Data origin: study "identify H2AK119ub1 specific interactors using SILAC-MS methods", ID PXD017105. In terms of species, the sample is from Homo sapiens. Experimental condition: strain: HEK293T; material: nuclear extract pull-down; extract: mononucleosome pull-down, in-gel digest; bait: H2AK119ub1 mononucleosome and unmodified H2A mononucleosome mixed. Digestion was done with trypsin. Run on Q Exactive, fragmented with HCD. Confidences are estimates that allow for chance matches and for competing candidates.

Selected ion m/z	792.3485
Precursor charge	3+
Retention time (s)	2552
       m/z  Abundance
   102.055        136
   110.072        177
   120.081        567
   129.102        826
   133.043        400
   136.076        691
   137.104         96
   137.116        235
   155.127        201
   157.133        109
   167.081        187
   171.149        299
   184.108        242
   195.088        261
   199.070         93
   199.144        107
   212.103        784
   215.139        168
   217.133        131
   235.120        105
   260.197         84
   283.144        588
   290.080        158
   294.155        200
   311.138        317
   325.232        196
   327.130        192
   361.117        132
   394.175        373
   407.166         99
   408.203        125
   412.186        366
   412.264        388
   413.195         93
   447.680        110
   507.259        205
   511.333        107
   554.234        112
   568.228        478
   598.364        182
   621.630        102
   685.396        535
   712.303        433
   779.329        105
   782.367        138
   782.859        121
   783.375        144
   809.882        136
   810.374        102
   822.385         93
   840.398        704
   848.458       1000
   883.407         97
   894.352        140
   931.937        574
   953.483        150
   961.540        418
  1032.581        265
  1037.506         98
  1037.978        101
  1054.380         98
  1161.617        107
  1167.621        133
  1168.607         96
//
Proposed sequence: GHVNC[Carbamidomethyl]PNDC[Carbamidomethyl]C[Carbamidomethyl]EAIYSSVSGLK[Label:13C(6)15N(2)]
Match confidence: 99%
Mods: carbamidomethylation on C5, carbamidomethylation on C9, carbamidomethylation on C10 and a heavy SILAC label on K21
Molecular formula: C90[13C]6H151N27[15N]2O35S3
Precursor mass error: +0.2 ppm
Bonds covered: 17 of 20
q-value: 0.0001
Source protein: Zinc finger protein 512B (ZNF512B, Q96KM6)
Protein positions: 748-768
Neutral mass: 2374.024 Da
Peak assignments:
102.055  Imm-E
110.072  Imm-H
133.043  Imm-C(cam)
136.076  Imm-Y
137.116  y1-H2O
155.127  y1
195.088  b2
294.155  b3
325.232  y3
327.130  internal PND
361.117  internal C[Carbamidomethyl]EA
408.203  b4
412.264  y4
447.680  b8^2
511.333  y5
568.228  b5
598.364  y6
685.396  y7
779.329  b7
848.458  y8
894.352  b8
961.540  y9
1032.581  y10
1054.380  b9
1161.617  y11